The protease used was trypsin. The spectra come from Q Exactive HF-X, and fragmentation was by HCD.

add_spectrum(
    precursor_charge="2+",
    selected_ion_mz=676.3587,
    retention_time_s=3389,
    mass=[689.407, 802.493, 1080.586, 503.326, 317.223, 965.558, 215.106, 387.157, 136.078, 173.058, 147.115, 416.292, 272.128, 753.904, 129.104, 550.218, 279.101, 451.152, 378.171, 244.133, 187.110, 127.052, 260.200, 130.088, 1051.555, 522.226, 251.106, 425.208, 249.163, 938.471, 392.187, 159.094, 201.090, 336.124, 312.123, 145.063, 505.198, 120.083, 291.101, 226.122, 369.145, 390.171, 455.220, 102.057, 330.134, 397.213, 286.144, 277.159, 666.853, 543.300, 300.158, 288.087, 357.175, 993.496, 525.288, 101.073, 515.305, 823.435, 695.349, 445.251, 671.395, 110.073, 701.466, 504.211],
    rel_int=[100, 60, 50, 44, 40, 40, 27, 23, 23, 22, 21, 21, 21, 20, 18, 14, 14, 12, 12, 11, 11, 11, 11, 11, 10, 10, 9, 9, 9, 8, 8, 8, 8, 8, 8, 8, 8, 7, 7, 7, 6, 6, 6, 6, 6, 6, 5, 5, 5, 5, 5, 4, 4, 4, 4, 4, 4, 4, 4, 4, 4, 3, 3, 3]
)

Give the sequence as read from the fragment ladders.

Precursor (2+) at m/z 676.3587: neutral mass 1350.703 Da.

y ions, from the C-terminus, starting at water plus a proton (19.018):
y1 147.115: +128.097 = K
y2 260.200: +113.085 = L/I
y3 317.223: +57.023 = G
y4 416.292: +99.069 = V
y5 503.326: +87.034 = S
y6 689.407: +186.081 = W
y7 802.493: +113.086 = L/I
y8 965.558: +163.065 = Y
y9 1080.586: +115.028 = D
How far from the last y ion to MH+? 271.12 = a gap, perhaps D + R

Starting from a proton (1.007), the b series reads from the N-terminus:
b2 173.058: +172.051 = a gap, perhaps D + G
b3 272.128: +99.070 = V
b4 387.157: +115.029 = D
b5 550.218: +163.061 = Y

Reading, N- to C-terminus: {172.051}VDYLWSVGLK (unresolved stretches are given as masses). Each L may be isoleucine.

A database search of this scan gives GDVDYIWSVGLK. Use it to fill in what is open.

GD accounts for the 172.051 gap (calc. 172.048).
The whole peptide comes to 1350.682 Da, against 1350.703 measured.

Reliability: 0.99
Peaks accounted for:
- y1-H2O, 129.104
- y1-NH3, 130.088
- imm(Y), 136.078
- a2, 145.063
- y1, 147.115
- imm(W), 159.094
- b2, 173.058
- SV internal, 187.110
- DV internal, 215.106
- a3, 244.133
- YI-CO internal, 249.163
- DY-CO internal, 251.106
- y2, 260.200
- b3, 272.128
- YI internal, 277.159
- DY internal, 279.101
- y3, 317.223
- DVD internal, 330.134
- b4-H2O, 369.145
- VDY internal, 378.171
- b4, 387.157
- DYI internal, 392.187
- y4, 416.292
- y5, 503.326
- a5, 522.226
- b5, 550.218
- y6-H2O, 671.395
- y6, 689.407
- y7, 802.493
- y8, 965.558
- y9, 1080.586